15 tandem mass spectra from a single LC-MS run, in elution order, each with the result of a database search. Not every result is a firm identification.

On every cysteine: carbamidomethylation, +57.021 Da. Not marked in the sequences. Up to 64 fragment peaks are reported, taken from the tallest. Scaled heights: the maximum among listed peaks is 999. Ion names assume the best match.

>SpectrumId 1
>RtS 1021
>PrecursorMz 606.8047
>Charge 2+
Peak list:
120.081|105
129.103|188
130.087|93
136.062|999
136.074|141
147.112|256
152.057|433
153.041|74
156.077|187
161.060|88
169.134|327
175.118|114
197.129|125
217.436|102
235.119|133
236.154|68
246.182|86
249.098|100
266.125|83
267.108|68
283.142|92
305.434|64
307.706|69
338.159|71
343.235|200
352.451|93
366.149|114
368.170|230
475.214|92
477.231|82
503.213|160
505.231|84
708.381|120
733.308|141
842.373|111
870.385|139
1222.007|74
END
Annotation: 120.081 -> immonium F, 129.103 -> y1-H2O, 130.087 -> y1-NH3, 147.112 -> y1, 246.182 -> y2, 343.235 -> y3, 368.170 -> b3, 475.214 -> b9-H2O²⁺, 505.231 -> b4, 708.381 -> y7, 733.308 -> b7, 870.385 -> b8
Likeliest peptide: (+26.02)-FGHHGGNHPVK (0.85)
Calculated mass: 1211.5948 Da
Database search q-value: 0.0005
Neutral mass: 1211.595 Da

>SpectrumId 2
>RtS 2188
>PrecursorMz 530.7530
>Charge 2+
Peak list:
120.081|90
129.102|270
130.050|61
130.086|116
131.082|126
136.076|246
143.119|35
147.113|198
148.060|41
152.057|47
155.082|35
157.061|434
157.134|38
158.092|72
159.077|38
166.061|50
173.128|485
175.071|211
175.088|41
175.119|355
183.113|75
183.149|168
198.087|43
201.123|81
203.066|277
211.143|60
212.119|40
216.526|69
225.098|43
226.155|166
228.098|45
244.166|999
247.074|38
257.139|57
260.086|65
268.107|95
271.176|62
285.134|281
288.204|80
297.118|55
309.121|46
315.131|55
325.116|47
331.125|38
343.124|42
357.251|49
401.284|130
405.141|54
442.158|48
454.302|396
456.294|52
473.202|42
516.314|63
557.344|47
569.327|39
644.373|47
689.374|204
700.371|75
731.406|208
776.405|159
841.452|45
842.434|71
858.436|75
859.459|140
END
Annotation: 129.102 -> y1-H2O, 130.086 -> y1-NH3, 147.113 -> y1, 175.071 -> a2, 203.066 -> b2, 226.155 -> y2-H2O, 244.166 -> y2, 260.086 -> b3, 343.124 -> b4-H2O, 357.251 -> y3, 405.141 -> int. DGTM, 454.302 -> y4, 569.327 -> y5, 700.371 -> y6, 858.436 -> y8
Likeliest peptide: SDGTMDPLPK (0.99)
Calculated mass: 1059.4907 Da
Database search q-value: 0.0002
Neutral mass: 1059.491 Da

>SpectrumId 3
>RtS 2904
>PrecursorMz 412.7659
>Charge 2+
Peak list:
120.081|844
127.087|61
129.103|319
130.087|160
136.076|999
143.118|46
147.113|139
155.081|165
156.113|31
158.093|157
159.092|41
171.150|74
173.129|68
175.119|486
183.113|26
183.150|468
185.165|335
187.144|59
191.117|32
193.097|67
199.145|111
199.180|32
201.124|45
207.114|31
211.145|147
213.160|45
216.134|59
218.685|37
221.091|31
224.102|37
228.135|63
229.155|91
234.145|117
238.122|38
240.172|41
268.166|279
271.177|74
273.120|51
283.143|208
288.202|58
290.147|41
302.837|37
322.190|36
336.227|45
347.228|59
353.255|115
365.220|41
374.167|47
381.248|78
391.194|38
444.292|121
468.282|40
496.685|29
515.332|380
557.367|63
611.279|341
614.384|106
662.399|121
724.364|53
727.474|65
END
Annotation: 129.103 -> y1-H2O, 130.087 -> y1-NH3, 147.113 -> y1, 183.150 -> a2, 211.145 -> b2, 216.134 -> y2-H2O, 234.145 -> y2, 240.172 -> a3, 268.166 -> b3, 347.228 -> y3, 365.220 -> b4, 381.248 -> int. LGPL, 557.367 -> y5, 614.384 -> y6, 727.474 -> y7
Likeliest peptide: PLGPLLSK (0.99)
Calculated mass: 823.5167 Da
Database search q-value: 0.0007
Neutral mass: 823.517 Da

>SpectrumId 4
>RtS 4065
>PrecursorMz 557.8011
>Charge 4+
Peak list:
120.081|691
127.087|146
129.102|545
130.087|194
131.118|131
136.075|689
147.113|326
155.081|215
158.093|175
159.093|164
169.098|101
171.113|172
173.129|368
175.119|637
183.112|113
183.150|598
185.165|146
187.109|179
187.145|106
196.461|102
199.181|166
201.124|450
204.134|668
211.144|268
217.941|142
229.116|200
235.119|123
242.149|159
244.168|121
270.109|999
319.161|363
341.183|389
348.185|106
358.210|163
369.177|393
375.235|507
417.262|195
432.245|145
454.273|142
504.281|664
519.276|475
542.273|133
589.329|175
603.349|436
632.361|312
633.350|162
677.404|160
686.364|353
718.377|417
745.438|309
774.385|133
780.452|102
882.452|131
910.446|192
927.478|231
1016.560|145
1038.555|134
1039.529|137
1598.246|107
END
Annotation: 120.081 -> immonium F, 136.075 -> immonium Y, 158.093 -> y1-NH3, 175.119 -> y1, 270.109 -> int. PGD, 358.210 -> y3-NH3, 375.235 -> y3, 417.262 -> b3, 504.281 -> y4, 603.349 -> y5, 686.364 -> b6, 718.377 -> y6, 910.446 -> b8, 927.478 -> b16²⁺, 1038.555 -> b9
Likeliest peptide: FLRPGDSHKPIVYDVESIR (0.99)
Calculated mass: 2227.1750 Da
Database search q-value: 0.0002
Neutral mass: 2227.175 Da

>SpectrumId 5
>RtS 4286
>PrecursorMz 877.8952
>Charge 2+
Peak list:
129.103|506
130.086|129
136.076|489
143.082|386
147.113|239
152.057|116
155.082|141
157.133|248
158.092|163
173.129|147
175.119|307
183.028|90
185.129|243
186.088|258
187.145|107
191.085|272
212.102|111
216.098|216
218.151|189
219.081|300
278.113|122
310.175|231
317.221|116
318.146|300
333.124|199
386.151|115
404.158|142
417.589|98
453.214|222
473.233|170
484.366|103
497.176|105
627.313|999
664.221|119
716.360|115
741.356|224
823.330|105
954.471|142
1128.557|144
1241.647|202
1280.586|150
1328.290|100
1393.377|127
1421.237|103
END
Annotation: 129.103 -> y1-H2O, 130.086 -> y1-NH3, 136.076 -> immonium Y, 143.082 -> int. AA, 147.113 -> y1, 155.082 -> int. PG, 158.092 -> int. NA-CO, 186.088 -> int. NA, 191.085 -> a2, 212.102 -> int. NP, 219.081 -> b2, 278.113 -> int. YN, 310.175 -> y2, 318.146 -> int. PGY, 333.124 -> b3, 386.151 -> b4-H2O, 404.158 -> b4, 473.233 -> y3, 627.313 -> y5, 741.356 -> y6, 1280.586 -> y11
Likeliest peptide: SMNAAGVGYYNPGYYK (0.99)
Calculated mass: 1753.7770 Da
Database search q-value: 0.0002
Neutral mass: 1753.776 Da

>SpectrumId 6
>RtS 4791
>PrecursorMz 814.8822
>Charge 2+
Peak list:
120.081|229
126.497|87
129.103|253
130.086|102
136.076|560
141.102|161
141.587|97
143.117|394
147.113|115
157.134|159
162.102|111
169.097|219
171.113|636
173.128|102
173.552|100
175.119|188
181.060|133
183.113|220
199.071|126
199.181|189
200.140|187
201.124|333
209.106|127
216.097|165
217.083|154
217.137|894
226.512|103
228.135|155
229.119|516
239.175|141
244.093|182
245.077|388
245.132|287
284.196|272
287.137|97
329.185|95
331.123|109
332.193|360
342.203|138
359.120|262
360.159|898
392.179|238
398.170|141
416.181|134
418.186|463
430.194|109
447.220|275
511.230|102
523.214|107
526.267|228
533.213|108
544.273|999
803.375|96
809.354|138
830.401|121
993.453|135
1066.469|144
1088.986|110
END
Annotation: 129.103 -> y1-H2O, 130.086 -> y1-NH3, 136.076 -> immonium Y, 147.113 -> y1, 217.137 -> a2, 245.132 -> b2, 287.137 -> int. ANT, 332.193 -> y3, 342.203 -> int. IDL, 360.159 -> b3, 392.179 -> int. DLY, 398.170 -> int. YYA, 430.194 -> y4-NH3, 447.220 -> y4, 544.273 -> y5, 830.401 -> y8
Likeliest peptide: MIDLYYANTPN(+0.98)GQK (0.99)
Calculated mass: 1627.7552 Da
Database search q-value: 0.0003
Neutral mass: 1627.750 Da

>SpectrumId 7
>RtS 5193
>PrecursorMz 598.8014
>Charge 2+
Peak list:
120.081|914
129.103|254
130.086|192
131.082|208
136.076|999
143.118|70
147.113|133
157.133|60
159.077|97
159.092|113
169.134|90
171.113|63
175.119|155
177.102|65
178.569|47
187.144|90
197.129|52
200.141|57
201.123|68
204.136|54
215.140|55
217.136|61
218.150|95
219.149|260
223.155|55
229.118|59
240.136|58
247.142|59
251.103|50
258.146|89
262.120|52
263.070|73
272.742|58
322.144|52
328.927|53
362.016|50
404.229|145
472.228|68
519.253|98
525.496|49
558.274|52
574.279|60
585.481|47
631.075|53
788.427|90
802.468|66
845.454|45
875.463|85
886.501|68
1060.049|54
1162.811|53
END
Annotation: 129.103 -> y1-H2O, 130.086 -> y1-NH3, 131.082 -> a2, 136.076 -> immonium Y, 147.113 -> y1, 159.077 -> b2, 159.092 -> immonium W, 200.141 -> y2-H2O, 201.123 -> y2-NH3, 218.150 -> y2, 240.136 -> int. SGL-H2O, 258.146 -> int. SGL, 322.144 -> b3, 404.229 -> y3, 519.253 -> y4, 788.427 -> y7, 875.463 -> y8
Likeliest peptide: SAYSGLVDWAK (0.99)
Calculated mass: 1195.5873 Da
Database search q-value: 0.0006
Neutral mass: 1195.588 Da

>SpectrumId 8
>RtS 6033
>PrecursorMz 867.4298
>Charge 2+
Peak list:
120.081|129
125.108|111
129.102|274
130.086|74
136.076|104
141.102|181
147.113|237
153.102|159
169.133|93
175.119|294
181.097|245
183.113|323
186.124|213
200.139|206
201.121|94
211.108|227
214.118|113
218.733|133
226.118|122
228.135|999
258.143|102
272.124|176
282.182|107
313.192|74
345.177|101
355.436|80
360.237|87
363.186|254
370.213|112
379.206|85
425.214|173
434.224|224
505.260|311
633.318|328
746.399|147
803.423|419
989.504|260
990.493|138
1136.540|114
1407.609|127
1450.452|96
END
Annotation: 129.102 -> y1-H2O, 130.086 -> y1-NH3, 147.113 -> y1, 186.124 -> int. NV-CO, 200.139 -> a2, 211.108 -> b2-NH3, 214.118 -> int. NV, 228.135 -> b2, 258.143 -> y2-H2O, 272.124 -> int. VN(+0.98)G, 345.177 -> y3-H2O, 363.186 -> y3, 434.224 -> y4, 505.260 -> y5, 633.318 -> y6, 746.399 -> y7, 803.423 -> y8, 989.504 -> y9, 1136.540 -> y10
Likeliest peptide: INVN(+0.98)GVM(+15.99)WGIQAASEK (0.90)
Calculated mass: 1732.8454 Da
Neutral mass: 1732.845 Da

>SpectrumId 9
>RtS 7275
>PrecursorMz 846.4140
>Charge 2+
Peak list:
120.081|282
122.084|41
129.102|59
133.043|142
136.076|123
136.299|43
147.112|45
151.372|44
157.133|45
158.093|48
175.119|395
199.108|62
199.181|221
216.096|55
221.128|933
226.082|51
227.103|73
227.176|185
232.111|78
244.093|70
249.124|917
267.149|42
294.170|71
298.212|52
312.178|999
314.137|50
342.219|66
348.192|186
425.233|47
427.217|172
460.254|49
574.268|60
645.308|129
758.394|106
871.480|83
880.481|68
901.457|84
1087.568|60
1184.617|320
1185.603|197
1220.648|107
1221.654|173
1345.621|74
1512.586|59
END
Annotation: 120.081 -> immonium F, 133.043 -> immonium C(cam), 158.093 -> y1-NH3, 175.119 -> y1, 199.181 -> int. LI-CO, 221.128 -> a2, 227.176 -> int. LI, 249.124 -> b2, 294.170 -> y2-H2O, 298.212 -> int. LIA, 312.178 -> y2, 314.137 -> int. PSE, 348.192 -> b3, 427.217 -> int. PSEL, 574.268 -> y4, 645.308 -> y5, 758.394 -> y6, 871.480 -> y7, 1184.617 -> y10
Likeliest peptide: TFVCPSELIAFDHR (0.99)
Calculated mass: 1690.8137 Da
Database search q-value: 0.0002
Neutral mass: 1690.813 Da

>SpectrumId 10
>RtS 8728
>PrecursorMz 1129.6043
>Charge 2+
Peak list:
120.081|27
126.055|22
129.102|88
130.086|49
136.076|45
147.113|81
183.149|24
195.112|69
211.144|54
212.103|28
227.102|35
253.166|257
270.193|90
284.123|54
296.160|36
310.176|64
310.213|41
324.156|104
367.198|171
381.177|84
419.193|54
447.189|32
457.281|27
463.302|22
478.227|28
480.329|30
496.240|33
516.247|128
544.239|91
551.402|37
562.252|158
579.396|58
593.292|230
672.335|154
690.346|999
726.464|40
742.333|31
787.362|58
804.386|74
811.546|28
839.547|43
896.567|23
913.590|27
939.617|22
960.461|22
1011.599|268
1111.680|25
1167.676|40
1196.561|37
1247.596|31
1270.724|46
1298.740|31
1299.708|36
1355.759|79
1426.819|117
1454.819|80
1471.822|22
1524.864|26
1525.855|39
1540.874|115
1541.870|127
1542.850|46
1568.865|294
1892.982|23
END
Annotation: 120.081 -> immonium F, 129.102 -> y1-H2O, 130.086 -> y1-NH3, 136.076 -> immonium Y, 147.113 -> y1, 183.149 -> int. PL-CO, 195.112 -> int. PP, 211.144 -> int. PL, 212.103 -> int. NP, 227.102 -> int. PE, 253.166 -> b2-NH3, 270.193 -> b2, 284.123 -> int. PEG, 310.176 -> y2, 310.213 -> int. PLV, 324.156 -> int. PPE, 367.198 -> y3, 381.177 -> int. PPEG, 447.189 -> int. PEGY, 457.281 -> int. PLVF, 463.302 -> b4-NH3, 478.227 -> y4-H2O, 480.329 -> b4, 496.240 -> y4, 544.239 -> int. PPEGY, 551.402 -> a5, 579.396 -> b5, 593.292 -> y5, 672.335 -> y6-H2O, 690.346 -> y6, 726.464 -> b6, 787.362 -> y7-NH3, 804.386 -> y7, 839.547 -> b7, 896.567 -> b8, 1011.599 -> b9, 1167.676 -> b11, 1247.596 -> y12, 1298.740 -> b12, 1355.759 -> b13, 1426.819 -> a14, 1454.819 -> b14, 1540.874 -> a15, 1541.870 -> a15 13C, 1568.865 -> b15
Likeliest peptide: IRPLVFIGDVGMGVNPPEGYK (0.99)
Calculated mass: 2257.1929 Da
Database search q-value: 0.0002
Neutral mass: 2257.194 Da

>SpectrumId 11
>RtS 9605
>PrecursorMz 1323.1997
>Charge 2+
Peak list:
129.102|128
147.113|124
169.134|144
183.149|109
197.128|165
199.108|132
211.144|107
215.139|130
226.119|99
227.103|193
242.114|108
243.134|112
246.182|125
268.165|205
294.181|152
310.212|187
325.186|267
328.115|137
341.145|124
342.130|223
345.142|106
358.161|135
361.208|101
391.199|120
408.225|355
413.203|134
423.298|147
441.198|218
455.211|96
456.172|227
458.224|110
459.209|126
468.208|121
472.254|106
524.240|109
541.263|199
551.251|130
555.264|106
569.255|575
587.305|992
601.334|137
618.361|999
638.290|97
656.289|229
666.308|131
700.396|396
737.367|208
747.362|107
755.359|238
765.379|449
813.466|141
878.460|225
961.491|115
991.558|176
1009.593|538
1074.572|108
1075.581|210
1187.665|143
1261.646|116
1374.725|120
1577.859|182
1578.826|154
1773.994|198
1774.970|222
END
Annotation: 129.102 -> y1-H2O, 147.113 -> y1, 246.182 -> y2, 268.165 -> b3-H2O, 294.181 -> int. PVP, 310.212 -> int. LPV, 328.115 -> int. PDD, 342.130 -> int. PED, 358.161 -> int. LED, 361.208 -> y3, 423.298 -> int. LPVI, 441.198 -> int. PEDV, 455.211 -> int. LPED, 456.172 -> int. PDDQ, 459.209 -> int. TLED, 524.240 -> int. PVPDD, 569.255 -> b6-H2O, 587.305 -> y5, 656.289 -> b7-H2O, 666.308 -> int. PDDQLP, 700.396 -> y6, 755.359 -> b8-H2O, 813.466 -> y7, 1009.593 -> y9, 1577.859 -> y14
Likeliest peptide: ATLEDGSVVPVPDDQLPVILPEDVK (0.90)
Calculated mass: 2644.3847 Da
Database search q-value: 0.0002
Neutral mass: 2644.385 Da

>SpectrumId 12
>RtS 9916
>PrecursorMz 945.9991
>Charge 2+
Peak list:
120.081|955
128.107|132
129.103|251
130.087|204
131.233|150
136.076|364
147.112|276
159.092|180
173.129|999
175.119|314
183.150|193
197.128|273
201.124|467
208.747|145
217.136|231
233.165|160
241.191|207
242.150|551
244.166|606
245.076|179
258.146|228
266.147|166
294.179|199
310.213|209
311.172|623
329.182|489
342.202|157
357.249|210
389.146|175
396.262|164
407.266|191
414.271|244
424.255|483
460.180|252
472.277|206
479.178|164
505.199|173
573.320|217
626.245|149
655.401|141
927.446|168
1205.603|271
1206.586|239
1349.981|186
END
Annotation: 129.103 -> y1-H2O, 130.087 -> y1-NH3, 147.112 -> y1, 173.129 -> a2, 201.124 -> b2, 242.150 -> int. IAG, 244.166 -> y2, 311.172 -> b4-H2O, 329.182 -> b4, 357.249 -> y3, 424.255 -> b5-H2O, 472.277 -> y4, 573.320 -> y5, 1205.603 -> y11
Likeliest peptide: SIAGLMITTEAMVTDLPK (0.90)
Calculated mass: 1889.9842 Da
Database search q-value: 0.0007
Neutral mass: 1889.984 Da

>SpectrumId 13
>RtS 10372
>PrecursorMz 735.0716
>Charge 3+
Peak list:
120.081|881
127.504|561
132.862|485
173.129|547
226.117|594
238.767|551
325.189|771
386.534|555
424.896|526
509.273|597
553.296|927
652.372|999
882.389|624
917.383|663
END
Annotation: 120.081 -> immonium F, 226.117 -> b2, 325.189 -> b3, 509.273 -> y4, 553.296 -> b5, 652.372 -> b6
Likeliest peptide: PQVLDVPYLLSIQLDSFQK (0.90)
Calculated mass: 2202.1936 Da
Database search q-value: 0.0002
Neutral mass: 2202.193 Da

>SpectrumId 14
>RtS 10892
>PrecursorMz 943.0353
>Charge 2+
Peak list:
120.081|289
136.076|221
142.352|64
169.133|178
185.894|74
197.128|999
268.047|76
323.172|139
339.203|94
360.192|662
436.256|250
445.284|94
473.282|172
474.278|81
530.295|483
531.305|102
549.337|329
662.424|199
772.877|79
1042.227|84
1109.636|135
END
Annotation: 120.081 -> immonium F, 136.076 -> immonium Y, 169.133 -> a2, 197.128 -> b2, 323.172 -> int. PPQ, 339.203 -> int. PQI, 360.192 -> b3, 436.256 -> int. PPQI, 530.295 -> b5, 549.337 -> int. PPQIL, 662.424 -> int. PPQILI, 1109.636 -> y9
Likeliest peptide: (+26.02)-IGYIGFVPPQILIWDK (0.40)
Neutral mass: 1884.056 Da

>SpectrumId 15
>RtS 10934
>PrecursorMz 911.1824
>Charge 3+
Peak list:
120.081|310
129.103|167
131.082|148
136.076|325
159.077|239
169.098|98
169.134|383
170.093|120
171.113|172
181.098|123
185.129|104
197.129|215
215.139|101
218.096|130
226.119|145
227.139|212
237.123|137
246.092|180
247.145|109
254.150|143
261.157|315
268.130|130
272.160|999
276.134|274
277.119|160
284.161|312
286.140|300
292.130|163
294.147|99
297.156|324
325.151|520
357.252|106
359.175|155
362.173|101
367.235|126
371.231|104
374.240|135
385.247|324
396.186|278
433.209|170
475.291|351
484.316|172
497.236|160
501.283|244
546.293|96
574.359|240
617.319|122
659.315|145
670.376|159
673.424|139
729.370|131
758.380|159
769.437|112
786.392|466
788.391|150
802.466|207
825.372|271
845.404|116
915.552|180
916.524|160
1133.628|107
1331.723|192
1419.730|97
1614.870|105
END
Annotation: 120.081 -> immonium F, 129.103 -> y1-H2O, 131.082 -> y2²⁺, 159.077 -> b2, 254.150 -> b3-H2O, 261.157 -> y2, 272.160 -> b3, 284.161 -> int. AP(+15.99)V, 286.140 -> int. VAD, 357.252 -> a4, 362.173 -> int. DVF, 367.235 -> b4-H2O, 374.240 -> y3, 385.247 -> b4, 433.209 -> int. ADVF, 475.291 -> y4, 484.316 -> b5, 574.359 -> y5, 670.376 -> b7, 673.424 -> y6, 769.437 -> b8, 802.466 -> y7, 915.552 -> y8, 916.524 -> b9, 1133.628 -> y10, 1331.723 -> y12
Likeliest peptide: SALLVADVFIAP(+15.99)VSPTSMLEVVTLNK with an M+1 precursor (0.75); SALLVADVFIAPVSPTSM(+15.99)LEVVTLNK with an M+1 precursor (0.10)
Neutral mass: 2730.525 Da (M+1 peak)

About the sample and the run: Organisms in this study: Candida albicans and Proteus mirabilis HI4320. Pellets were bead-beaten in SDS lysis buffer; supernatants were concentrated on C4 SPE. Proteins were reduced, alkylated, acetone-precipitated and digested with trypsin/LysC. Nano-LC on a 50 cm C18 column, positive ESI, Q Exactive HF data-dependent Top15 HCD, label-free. Recorded for this sample: strain: HI4320; medium: KBM cell culture medium; treatment: none (unconditioned medium); time: 5 h. Digestion protease: trypsin. Spectra from Q Exactive HF.